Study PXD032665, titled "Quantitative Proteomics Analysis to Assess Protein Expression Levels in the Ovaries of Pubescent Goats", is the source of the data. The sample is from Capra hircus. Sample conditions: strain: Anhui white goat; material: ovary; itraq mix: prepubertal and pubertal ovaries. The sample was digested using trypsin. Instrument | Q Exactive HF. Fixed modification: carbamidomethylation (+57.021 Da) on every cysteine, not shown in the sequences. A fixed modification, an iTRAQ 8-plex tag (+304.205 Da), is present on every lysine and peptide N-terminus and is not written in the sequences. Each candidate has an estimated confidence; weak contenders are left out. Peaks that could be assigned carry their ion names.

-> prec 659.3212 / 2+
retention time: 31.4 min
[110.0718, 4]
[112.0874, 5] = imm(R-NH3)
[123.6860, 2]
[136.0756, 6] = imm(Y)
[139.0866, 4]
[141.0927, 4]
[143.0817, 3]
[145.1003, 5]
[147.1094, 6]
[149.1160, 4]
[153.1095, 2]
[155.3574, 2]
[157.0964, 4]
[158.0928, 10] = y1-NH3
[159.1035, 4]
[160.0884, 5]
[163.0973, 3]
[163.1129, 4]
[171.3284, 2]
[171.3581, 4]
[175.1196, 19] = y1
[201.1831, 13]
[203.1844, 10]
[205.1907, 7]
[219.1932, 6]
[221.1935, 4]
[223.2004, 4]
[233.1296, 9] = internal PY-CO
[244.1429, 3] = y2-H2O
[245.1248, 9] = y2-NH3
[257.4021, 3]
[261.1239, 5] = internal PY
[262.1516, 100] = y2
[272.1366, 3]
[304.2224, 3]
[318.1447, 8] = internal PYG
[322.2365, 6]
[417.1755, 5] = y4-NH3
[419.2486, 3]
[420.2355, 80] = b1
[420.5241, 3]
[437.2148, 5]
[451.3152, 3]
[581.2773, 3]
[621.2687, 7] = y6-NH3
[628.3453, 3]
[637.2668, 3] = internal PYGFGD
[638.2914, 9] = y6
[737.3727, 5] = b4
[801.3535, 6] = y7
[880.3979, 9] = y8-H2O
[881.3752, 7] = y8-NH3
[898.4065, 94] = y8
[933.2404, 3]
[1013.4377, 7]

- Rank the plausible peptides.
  {"DPYGFGDSR": "99%"}

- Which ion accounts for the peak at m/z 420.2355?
  The m/z 420.2355 peak is b1, meaning the first residue (D), charge 1+.

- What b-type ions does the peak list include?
  b1 and b4.